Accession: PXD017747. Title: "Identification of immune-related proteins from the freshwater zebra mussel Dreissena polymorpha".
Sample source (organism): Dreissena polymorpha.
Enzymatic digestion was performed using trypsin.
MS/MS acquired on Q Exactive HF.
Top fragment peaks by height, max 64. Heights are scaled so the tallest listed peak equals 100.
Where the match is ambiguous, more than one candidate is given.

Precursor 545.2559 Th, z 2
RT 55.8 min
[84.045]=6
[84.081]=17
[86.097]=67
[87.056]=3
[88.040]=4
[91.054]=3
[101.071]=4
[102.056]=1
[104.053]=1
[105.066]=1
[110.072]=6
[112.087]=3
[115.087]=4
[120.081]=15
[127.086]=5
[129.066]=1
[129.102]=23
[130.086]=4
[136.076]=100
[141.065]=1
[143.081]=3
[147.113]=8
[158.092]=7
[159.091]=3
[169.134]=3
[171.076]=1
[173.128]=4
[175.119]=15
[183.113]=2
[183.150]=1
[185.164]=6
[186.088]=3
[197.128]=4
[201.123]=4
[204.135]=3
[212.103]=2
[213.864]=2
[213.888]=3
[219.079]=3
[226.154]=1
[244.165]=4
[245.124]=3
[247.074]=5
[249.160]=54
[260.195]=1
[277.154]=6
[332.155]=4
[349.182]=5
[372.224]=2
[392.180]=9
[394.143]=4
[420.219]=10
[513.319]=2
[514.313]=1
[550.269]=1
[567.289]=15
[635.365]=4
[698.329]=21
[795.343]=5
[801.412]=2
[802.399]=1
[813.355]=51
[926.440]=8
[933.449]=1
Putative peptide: YIDMFASSR
Probability: 99%
Lower-ranked matches: nothing close
Elemental formula: C48H72N12O15S
Calculated monoisotopic mass: 1088.4961 Da
Error: +1.1 ppm
Observed mass: 1088.497 Da
Residues whose order the peaks leave open: none
Identified fragments: Imm-L/I = 86.097, Imm-D = 88.040, Imm-M = 104.053, Imm-R-17 = 112.087, Imm-F = 120.081, Imm-Y = 136.076, y1-17 = 158.092, y1 = 175.119, internal DM-28 = 219.079, y2-17 = 245.124, internal DM = 247.074, a2 = 249.160, b2 = 277.154, y3-17 = 332.155, y3 = 349.182, b3 = 392.180, internal DMF = 394.143, y4 = 420.219, y5 = 567.289, y6 = 698.329, y7-18 = 795.343, y7 = 813.355, y8 = 926.440